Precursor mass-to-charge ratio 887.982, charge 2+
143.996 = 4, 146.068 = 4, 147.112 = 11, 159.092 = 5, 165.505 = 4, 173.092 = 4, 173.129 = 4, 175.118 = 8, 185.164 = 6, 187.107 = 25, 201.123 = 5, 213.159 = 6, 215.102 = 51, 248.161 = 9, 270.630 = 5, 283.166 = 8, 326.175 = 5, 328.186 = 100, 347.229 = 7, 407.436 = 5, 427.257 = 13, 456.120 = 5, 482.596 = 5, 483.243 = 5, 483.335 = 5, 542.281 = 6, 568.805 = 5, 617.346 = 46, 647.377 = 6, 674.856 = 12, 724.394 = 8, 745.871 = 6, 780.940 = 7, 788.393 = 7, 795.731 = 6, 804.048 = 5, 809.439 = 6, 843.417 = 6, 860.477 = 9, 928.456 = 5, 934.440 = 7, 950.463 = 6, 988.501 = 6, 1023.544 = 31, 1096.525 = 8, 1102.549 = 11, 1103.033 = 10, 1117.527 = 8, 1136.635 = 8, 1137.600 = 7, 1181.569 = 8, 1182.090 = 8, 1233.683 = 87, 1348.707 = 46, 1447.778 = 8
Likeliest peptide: DVLVDPIYNNK(+58.01)VVTK
Reliability: 70%
Neutral mass: 1773.949 Da
Identified fragments:
147.11 y1
248.16 y2
347.23 y3
860.48 y7
1023.54 y8
1136.64 y9
1233.68 y10
617.35 y10²⁺
1348.71 y11
674.86 y11²⁺
1447.78 y12
724.39 y12²⁺
780.94 y13²⁺
215.10 b2
328.19 b3
427.26 b4
542.28 b5
187.11 a2
173.13 internal VT-CO
185.16 internal VL-CO
201.12 internal VT
213.16 internal VL
788.39 internal PIYNNK(+58.01)

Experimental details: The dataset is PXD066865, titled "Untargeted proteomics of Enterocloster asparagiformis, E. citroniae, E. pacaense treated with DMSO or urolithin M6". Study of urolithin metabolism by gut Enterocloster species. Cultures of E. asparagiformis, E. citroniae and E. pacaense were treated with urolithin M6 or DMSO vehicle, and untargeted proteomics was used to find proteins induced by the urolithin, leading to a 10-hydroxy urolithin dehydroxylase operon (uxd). Sample details: material: cell lysate; treatment: vehicle (DMSO); time: 4 h. Proteins were subjected to digestion with trypsin. Measurements were performed with Orbitrap Fusion as the instrument.